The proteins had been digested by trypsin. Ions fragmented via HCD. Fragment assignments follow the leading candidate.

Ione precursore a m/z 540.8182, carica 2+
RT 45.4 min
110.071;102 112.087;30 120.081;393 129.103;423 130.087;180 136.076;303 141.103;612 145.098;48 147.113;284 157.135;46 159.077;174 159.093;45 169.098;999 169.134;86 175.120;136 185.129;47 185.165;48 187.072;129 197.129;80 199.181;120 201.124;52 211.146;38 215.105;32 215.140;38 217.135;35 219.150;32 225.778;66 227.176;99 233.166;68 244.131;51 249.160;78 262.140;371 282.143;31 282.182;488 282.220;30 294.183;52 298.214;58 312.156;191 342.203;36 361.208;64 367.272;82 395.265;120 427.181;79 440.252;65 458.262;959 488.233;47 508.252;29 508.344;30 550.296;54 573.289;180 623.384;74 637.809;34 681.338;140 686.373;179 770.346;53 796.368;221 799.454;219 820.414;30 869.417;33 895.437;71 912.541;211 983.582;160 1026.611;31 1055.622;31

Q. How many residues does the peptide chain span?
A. The peptide has 10 residues.

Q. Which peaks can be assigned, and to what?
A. y1 +K at 147.113, y2 +D at 262.140, y3 +V at 361.208, y4 +P at 458.262, y5 +D at 573.289, y6 +I at 686.373, y7 +L at 799.454, y8 +L at 912.541, y9 +A at 983.582, b2 +PA at 169.098, b3 +L at 282.182, b4 +L at 395.265, b6 +ID at 623.384, y1-H2O at 129.103, y1-NH3 at 130.087, y2-H2O at 244.131, y4-H2O at 440.252, a2 at 141.103, a4 at 367.272, int AL-CO at 157.135, int PV-CO at 169.134, int AL at 185.129, int PV at 197.129, int LL-CO at 199.181, int VD at 215.105, int LL at 227.176, int ALL at 298.214, int DPV at 312.156, int LID at 342.203, int DPVD at 427.181

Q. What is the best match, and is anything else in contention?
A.
#1 PALLIDPVDK [almost certain]

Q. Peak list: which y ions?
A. y1, y2, y3, y4, y5, y6, y7, y8 and y9.

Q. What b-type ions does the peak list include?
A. b2, b3, b4 and b6.

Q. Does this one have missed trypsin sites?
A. No, none.

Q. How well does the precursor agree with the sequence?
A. The error is -0.8 ppm, given a calculated m/z of 540.8186.